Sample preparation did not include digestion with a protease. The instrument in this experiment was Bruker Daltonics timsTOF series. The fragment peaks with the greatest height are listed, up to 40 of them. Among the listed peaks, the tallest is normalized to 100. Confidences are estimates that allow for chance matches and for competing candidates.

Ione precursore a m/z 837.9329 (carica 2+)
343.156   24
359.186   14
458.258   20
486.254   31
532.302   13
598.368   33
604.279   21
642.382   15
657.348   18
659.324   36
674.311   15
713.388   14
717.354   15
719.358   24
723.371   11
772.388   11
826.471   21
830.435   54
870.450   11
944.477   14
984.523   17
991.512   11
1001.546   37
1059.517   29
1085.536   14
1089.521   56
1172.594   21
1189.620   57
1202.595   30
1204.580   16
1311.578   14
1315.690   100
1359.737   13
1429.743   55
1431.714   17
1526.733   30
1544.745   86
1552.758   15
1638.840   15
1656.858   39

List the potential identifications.
VDTGIGMTKADLINNL
Confidence in the match: high, 99%

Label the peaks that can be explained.
1315.690	b13+
1189.620	y11+
1089.521	b11+
1429.743	b14+
1001.546	y9+
486.254	b5+
1526.733	b15-NH3+
1202.595	b12+
343.156	y3-NH3+
1172.594	y11-NH3+
458.258	a5+
984.523	y9-NH3+
674.311	b7+
1359.737	y13+
772.388	b15++

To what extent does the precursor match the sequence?
Against the calculated m/z of 837.9402, the error is -8.7 ppm.

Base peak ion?
You are looking at b13+ at m/z 1315.690, which corresponds to the first 13 residues (VDTGIGMTKADLI), charge 1+.

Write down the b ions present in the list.
b5, b7, b11, b12, b13, b14 and b15.